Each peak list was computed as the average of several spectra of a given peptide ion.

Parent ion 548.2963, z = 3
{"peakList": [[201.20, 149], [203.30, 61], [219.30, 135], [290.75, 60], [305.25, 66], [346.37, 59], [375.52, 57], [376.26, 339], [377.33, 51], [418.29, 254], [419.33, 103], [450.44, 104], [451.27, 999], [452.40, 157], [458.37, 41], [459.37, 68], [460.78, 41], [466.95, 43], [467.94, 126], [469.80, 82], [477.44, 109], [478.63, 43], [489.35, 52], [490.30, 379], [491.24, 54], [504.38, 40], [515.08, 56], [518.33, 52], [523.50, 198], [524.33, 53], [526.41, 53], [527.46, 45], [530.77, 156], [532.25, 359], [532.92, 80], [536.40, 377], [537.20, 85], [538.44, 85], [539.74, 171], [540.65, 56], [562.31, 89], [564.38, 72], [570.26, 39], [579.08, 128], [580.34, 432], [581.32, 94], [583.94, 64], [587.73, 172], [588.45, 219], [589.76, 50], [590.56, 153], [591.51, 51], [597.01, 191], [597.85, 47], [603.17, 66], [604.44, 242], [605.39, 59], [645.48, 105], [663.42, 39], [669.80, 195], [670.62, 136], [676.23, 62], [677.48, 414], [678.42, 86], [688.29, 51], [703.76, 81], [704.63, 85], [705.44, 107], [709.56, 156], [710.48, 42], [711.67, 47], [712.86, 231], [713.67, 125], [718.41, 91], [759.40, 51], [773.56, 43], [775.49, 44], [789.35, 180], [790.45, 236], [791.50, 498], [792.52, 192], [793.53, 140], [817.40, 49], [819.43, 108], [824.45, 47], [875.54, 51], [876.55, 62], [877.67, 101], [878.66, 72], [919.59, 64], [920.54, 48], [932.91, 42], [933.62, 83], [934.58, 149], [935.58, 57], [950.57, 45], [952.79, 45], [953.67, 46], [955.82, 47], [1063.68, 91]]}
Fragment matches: {"451.27": "y1", "580.34": "y2", "532.25": "b7++", "376.26": "b1", "523.50": "b7-H2O++", "597.01": "b8++", "452.40": "y1 isotope", "709.56": "y3", "590.56": "b3", "934.58": "b6", "467.94": "b6++", "477.44": "b2", "819.43": "b5", "705.44": "b4", "581.32": "y2 isotope", "1063.68": "b7", "562.31": "a3 or y2-H2O", "469.80": "y5++", "583.94": "y7++", "935.58": "b6 isotope", "591.51": "b3 isotope", "377.33": "b1 isotope", "824.45": "y4", "478.63": "b2 isotope", "710.48": "y3 isotope"}
Proposed sequence: (itraq8)-ATLDNDEEK(itraq8) (confidence 0.99)
Molecular formula: C55[13C]14H115N17[15N]2O26 | Calculated mass: 1641.8671 Da | Matched intensity: 35% | Protein's organism: Arabidopsis thaliana | Order taken from the database: none

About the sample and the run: The biological material was derived from Arabidopsis thaliana. Precursors were fragmented using CID. Fragment m/z values are accurate only to about 0.5.